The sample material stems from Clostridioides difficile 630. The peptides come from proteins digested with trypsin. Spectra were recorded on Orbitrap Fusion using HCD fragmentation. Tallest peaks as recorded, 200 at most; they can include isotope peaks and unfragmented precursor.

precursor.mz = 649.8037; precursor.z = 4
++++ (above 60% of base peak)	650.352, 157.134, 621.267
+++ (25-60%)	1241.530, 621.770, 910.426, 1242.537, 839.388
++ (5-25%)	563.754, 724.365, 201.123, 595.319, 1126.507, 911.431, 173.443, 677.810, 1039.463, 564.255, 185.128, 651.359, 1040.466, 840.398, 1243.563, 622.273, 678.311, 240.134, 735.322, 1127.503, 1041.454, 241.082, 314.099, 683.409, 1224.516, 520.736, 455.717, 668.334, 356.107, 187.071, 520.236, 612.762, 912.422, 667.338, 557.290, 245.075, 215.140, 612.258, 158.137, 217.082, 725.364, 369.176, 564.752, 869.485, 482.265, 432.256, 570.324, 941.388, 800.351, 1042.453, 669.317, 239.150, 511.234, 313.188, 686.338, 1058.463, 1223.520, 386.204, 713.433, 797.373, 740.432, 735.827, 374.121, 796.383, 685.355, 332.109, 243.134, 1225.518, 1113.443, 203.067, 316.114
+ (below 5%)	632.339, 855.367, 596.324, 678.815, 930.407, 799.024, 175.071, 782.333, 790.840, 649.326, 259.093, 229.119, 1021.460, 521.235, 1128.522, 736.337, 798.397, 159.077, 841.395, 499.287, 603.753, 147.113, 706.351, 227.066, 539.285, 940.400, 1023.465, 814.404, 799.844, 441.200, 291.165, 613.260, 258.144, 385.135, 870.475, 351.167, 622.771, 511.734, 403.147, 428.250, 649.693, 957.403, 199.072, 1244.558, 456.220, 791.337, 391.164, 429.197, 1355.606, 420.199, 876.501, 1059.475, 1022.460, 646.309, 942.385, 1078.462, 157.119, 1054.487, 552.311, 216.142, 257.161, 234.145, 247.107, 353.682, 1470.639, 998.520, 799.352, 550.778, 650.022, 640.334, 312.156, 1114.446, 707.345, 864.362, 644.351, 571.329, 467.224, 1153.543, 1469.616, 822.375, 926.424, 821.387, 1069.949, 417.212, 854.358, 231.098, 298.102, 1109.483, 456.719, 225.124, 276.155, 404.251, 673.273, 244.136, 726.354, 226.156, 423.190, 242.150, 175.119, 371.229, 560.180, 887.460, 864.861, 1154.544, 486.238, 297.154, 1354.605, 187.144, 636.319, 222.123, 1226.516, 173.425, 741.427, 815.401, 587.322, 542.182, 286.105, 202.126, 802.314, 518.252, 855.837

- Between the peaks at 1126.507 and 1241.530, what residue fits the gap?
  A gap of 115.023 fits asparagine (N) with deamidation, residue mass 115.027.

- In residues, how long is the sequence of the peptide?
  Residue count: 22.

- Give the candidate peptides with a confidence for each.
  AIQKELGEEEDIN[Deamidated]SEADEYREK, 0.99

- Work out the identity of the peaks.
  - 147.113: y1
- 157.134: a2
- 158.137: a2 M+1
- 159.077: internal-GE-CO
- 175.071: internal-N[Deamidated]S-CO
- 185.128: b2
- 187.071: internal-GE
- 199.072: internal-SE-H2O
- 201.123: internal-DI-CO
- 202.126: internal-DI-CO M+1
- 203.067: internal-N[Deamidated]S
- 215.140: internal-EL-CO
- 217.082: internal-SE
- 225.124: internal-EL-H2O
- 227.066: internal-ED-H2O
- 229.119: internal-DI
- 231.098: internal-EE-CO
- 241.082: internal-EE-H2O
- 242.150: internal-IQ
- 243.134: internal-EL
- 245.075: internal-ED
- 257.161: internal-QK
- 258.144: y2-H2O
- 259.093: internal-EE
- 276.155: y2
- 298.102: internal-GEE-H2O
- 313.188: b3
- 314.099: internal-N[Deamidated]SE-H2O
- 316.114: internal-GEE
- 332.109: internal-N[Deamidated]SE
- 353.682: y5-H2O²⁺
- 356.107: internal-EED-H2O
- 371.229: internal-KEL
- 374.121: internal-EED
- 386.204: internal-QKE
- 403.147: internal-N[Deamidated]SEA
- 420.199: y6²⁺
- 428.250: internal-KELG
- 429.197: internal-ELGE
- 432.256: y3
- 455.717: y7²⁺
- 456.220: y7²⁺ M+1
- 456.719: y7²⁺ M+2
- 499.287: internal-IQKE
- 511.234: y8-H2O²⁺
- 511.734: y8-H2O²⁺ M+1
- 520.236: y8²⁺
- 520.736: y8²⁺ M+1
- 521.235: y8²⁺ M+2
- 552.311: b5-H2O
- 563.754: y9²⁺
- 564.255: y9²⁺ M+1
- 564.752: y9²⁺ M+2
- 570.324: b5
- 571.329: b5 M+1
- 595.319: y4
- 596.324: y4 M+1
- 612.258: y10-H2O²⁺
- 612.762: y10-H2O²⁺ M+1
- 613.260: y10-H2O²⁺ M+2
- 621.267: y10²⁺
- 621.770: y10²⁺ M+1
- 622.273: y10²⁺ M+2
- 622.771: y10²⁺ M+3
- 677.810: y11²⁺
- 678.311: y11²⁺ M+1
- 678.815: y11²⁺ M+2
- 683.409: b6
- 706.351: y5-H2O
- 724.365: y5
- 725.364: y5 M+1
- 735.322: y12²⁺
- 735.827: y12²⁺ M+1
- 740.432: b7
- 790.840: y13-H2O²⁺
- 791.337: y13-H2O²⁺ M+1
- 799.844: y13²⁺
- 800.351: y13²⁺ M+1
- 821.387: y6-H2O
- 839.388: y6
- 840.398: y6 M+1
- 841.395: y6 M+2
- 855.367: y14-H2O²⁺
- 864.362: y14²⁺
- 864.861: y14²⁺ M+1
- 910.426: y7
- 911.431: y7 M+1
- 957.403: y16²⁺
- 998.520: b9
- 1021.460: y8-H2O
- 1022.460: y8-H2O M+1
- 1023.465: y8-H2O M+2
- 1039.463: y8
- 1040.466: y8 M+1
- 1069.949: y18-NH3²⁺
- 1078.462: y18²⁺
- 1109.483: y9-NH3
- 1126.507: y9
- 1127.503: y9 M+1
- 1223.520: y10-H2O
- 1241.530: y10
- 1242.537: y10 M+1
- 1354.605: y11
- 1355.606: y11 M+1

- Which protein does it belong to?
  Lon protease (lon, Q180E4), residues 242 to 263.

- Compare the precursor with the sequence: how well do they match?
  Theoretical m/z = 649.8029, thus error = +1.3 ppm.